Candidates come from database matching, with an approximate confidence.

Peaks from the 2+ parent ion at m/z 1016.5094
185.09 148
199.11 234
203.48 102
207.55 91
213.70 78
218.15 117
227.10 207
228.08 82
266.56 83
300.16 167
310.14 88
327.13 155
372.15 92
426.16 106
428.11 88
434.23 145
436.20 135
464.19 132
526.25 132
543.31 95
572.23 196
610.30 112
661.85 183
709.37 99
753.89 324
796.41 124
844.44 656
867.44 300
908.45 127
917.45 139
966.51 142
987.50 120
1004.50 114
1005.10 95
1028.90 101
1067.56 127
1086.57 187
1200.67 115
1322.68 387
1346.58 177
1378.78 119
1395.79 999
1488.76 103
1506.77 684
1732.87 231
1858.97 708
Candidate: TPTPEPSPASTVASVSTSTSK (0.99)
PTMs: none
Molecular formula: C85H142N22O35
Monoisotopic mass: 2031.0008 Da
Backbone bonds with an ion: 10 of 20
Protein match: Ergosteryl-beta-glucosidase (EGH1, P40566)
Organism: Saccharomyces cerevisiae
Peaks accounted for:
b2: 199.11
b3: 300.16
b5: 526.25
y6: 610.30
y14^2: 661.85
y7: 709.37
y16^2: 753.89
y8: 796.41
y9: 867.44
y19-H2O^2: 908.45
y19^2: 917.45
y10: 966.51
y11: 1067.56
y14: 1322.68
y16-H2O: 1488.76
y16: 1506.77
y18: 1732.87

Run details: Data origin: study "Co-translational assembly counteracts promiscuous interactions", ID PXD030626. The biological source of the sample is Saccharomyces cerevisiae. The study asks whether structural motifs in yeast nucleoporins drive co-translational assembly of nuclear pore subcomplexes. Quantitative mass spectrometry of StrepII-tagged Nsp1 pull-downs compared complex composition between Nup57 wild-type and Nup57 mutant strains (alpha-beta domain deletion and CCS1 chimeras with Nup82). Sample conditions: material: affinity pull-down eluate. Proteins were proteolysed with trypsin. Instrument for these spectra: Orbitrap Fusion Lumos. Processing: isotope clusters collapsed and converted to charge 1; other peaks left as measured.